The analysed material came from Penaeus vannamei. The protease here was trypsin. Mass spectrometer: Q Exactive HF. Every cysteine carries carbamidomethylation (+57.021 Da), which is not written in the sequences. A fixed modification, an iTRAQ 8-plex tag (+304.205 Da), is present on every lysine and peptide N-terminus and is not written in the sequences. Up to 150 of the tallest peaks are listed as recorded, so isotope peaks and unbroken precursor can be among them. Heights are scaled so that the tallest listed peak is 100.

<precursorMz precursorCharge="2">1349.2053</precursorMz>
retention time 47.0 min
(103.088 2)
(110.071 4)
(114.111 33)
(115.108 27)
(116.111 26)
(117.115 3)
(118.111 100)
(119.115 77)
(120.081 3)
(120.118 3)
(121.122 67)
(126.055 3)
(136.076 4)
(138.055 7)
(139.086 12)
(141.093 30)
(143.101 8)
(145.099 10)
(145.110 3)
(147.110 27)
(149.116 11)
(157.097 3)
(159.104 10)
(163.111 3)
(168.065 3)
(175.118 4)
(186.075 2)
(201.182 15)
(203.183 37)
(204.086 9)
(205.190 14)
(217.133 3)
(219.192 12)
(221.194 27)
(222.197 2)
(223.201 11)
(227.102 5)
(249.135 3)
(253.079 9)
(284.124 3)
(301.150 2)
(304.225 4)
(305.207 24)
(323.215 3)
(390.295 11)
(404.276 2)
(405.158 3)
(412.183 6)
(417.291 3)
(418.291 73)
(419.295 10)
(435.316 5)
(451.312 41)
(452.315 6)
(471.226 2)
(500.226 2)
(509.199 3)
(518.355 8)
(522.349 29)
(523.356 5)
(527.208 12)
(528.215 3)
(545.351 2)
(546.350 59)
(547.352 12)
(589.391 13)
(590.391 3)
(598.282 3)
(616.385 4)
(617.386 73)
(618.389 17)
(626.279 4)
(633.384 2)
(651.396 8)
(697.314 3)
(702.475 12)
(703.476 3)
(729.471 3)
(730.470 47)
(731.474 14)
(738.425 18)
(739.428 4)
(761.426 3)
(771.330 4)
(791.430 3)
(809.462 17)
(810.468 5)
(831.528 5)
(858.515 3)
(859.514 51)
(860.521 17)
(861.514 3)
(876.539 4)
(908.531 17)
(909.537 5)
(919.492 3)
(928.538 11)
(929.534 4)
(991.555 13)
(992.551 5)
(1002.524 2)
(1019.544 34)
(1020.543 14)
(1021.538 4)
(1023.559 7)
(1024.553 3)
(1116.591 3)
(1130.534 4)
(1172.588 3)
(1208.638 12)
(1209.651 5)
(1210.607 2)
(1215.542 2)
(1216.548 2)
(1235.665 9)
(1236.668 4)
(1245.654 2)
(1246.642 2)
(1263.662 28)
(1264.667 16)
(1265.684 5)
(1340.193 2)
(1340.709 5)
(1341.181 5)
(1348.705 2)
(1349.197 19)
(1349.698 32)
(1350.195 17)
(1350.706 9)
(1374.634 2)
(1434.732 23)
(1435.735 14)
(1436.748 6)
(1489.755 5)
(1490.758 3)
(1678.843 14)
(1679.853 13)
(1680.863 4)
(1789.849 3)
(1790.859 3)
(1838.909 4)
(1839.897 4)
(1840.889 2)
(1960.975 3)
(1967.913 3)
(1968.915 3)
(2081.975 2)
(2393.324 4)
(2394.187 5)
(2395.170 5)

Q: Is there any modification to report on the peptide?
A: No, none to report.

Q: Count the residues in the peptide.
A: A total of 19 residues.

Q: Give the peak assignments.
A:
451.312 y1
522.349 y2
651.396 y3
738.425 y4
809.462 y5
908.531 y6
1023.559 y7
1208.638 y9
1434.732 y11
1678.843 y13
1967.913 y15
418.291 b1
546.350 b2
617.386 b3
730.470 b4
859.514 b5
1019.544 b6
1116.591 b7
1263.662 b8
1489.755 b10
1789.849 b13
633.384 y3-H2O
1002.524 b6-NH3
1245.654 b8-H2O
1246.642 b8-NH3
390.295 a1
518.355 a2
589.391 a3
702.475 a4
1235.665 a8
1340.193 parent-H2O 2+
1349.197 parent 2+
227.102 int PE
284.124 int PEG
405.158 int CPF
412.183 int PEGQ
527.208 int PEGQD
114.111 reporter ion
115.108 reporter ion
116.111 reporter ion
117.115 reporter ion
118.111 reporter ion
119.115 reporter ion
120.118 reporter ion
121.122 reporter ion
419.295 b1 isotope
452.315 y1 isotope
523.356 y2 isotope
528.215 int PEGQD isotope
547.352 b2 isotope
590.391 a3 isotope
618.389 b3 isotope
703.476 a4 isotope
731.474 b4 isotope
739.428 y4 isotope
810.468 y5 isotope
860.521 b5 isotope
909.537 y6 isotope
1020.543 b6 isotope
1021.538 b6 2nd isotope
1209.651 y9 isotope
1236.668 a8 isotope
1264.667 b8 isotope
1349.698 parent 2+ isotope
1350.195 parent 2+ 2nd isotope
1350.706 parent 2+ 3rd isotope
1435.735 y11 isotope
1436.748 y11 2nd isotope
1490.758 b10 isotope
1679.853 y13 isotope
1680.863 y13 2nd isotope
1790.859 b13 isotope
1968.915 y15 isotope

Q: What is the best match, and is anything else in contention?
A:
* LQAIECPFPEGQDVASEAK [confident, 99%]

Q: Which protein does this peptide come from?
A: Alpha glucosidase (glu, Q9NFY8), residues 26 to 44 (other genes whose proteins hold it: 1).

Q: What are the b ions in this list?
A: b1, b2, b3, b4, b5, b6, b7, b8, b10 and b13.

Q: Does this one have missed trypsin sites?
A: No missed cleavages.

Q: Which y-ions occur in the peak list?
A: y1, y2, y3, y4, y5, y6, y7, y9, y11, y13 and y15.